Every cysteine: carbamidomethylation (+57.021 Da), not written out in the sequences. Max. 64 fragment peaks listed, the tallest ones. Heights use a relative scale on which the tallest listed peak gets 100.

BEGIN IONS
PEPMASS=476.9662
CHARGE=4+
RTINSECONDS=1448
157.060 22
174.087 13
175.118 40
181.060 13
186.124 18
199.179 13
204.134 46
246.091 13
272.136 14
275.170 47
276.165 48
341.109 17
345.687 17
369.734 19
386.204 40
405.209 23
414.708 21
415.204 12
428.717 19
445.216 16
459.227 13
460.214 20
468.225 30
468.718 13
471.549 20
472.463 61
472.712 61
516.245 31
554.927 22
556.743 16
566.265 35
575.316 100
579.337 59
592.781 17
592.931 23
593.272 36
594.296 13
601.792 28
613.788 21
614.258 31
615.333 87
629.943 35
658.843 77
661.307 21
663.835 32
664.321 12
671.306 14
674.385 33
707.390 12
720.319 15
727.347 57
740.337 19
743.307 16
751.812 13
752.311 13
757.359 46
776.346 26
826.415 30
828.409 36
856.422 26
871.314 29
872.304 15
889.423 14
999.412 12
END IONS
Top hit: QDDDREEKLDEEQAGK
Reliability: 0.99
Lower-ranked matches: -
PTMs: none | Monoisotopic mass: 1903.8395 Da | Mass error: -2.0 ppm | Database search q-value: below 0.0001 | Organism: Cricetulus griseus | Observed mass: 1903.836 Da
Interpreted peaks: y2 204.13 | y3 275.17 | y6 661.31 | y7 776.35 | y8 889.42 | y8^2 445.22 | y13^3 516.25 | y15^3 592.93 | b12^2 751.81 | y2-18 186.12 | y4-17 386.20 | b3-18 341.11 | b9-17^2 556.74 | b10-17^2 614.26 | b12-17^2 743.31 | precursor-18^4 472.46 | precursor-17^4 472.71 | b12^2 isotope 752.31

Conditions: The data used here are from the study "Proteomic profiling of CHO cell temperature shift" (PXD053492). organism=Cricetulus griseus. Experimental condition: strain: CHO-K1 (monoclonal antibody producing); material: cells; medium: SFM-II; treatment: 37 °C (no shift). Digestion was done with trypsin. The spectra come from Orbitrap Eclipse, and fragmentation was by HCD.